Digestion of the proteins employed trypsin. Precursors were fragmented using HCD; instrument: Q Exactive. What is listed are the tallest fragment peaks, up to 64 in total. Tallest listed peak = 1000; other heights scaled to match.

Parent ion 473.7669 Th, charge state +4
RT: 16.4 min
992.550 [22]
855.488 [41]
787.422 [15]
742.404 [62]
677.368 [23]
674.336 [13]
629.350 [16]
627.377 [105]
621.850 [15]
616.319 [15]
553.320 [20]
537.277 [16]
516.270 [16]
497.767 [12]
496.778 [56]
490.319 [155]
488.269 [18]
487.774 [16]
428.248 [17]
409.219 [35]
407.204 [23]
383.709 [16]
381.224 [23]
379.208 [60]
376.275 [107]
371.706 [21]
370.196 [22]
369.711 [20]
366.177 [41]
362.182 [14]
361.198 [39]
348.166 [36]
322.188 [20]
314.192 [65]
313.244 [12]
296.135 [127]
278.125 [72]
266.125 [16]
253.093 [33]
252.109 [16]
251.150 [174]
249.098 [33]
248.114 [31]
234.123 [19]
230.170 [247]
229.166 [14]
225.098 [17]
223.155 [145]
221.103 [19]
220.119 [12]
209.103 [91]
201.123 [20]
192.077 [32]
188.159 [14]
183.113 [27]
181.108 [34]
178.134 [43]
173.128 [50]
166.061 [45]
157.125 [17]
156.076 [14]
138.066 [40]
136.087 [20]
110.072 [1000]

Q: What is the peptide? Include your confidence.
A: ISAHLQHLHLDHNK[TMT6plex] (prob. 99%)

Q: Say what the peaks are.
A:
Imm-H	110.072
cleaved tag	230.170
int. HL	251.150
y2	490.319
int. HL-CO	223.155
int. SAH	296.135
y1	376.275
y3	627.377
int. AH	209.103
int. SAH-H2O	278.125
y3 2+	314.192
y4	742.404
int. HLQ	379.208
y6 2+	496.778
a2	173.128
int. HLD	366.177
y5	855.488
b4	409.219
int. AH-CO	181.108
int. DH	253.093
b2-H2O	183.113
y9-NH3 2+	677.368
a4	381.224
y6	992.550
y4 2+	371.706
y7 2+	553.320
b2	201.123
int. AHL	322.188
y6-NH3 2+	488.269
y5 2+	428.248
int. DH-CO	225.098
y6-H2O 2+	487.774
int. HN	252.109
int. QH	266.125
int. HLQH	516.270
b7	787.422
y8 2+	621.850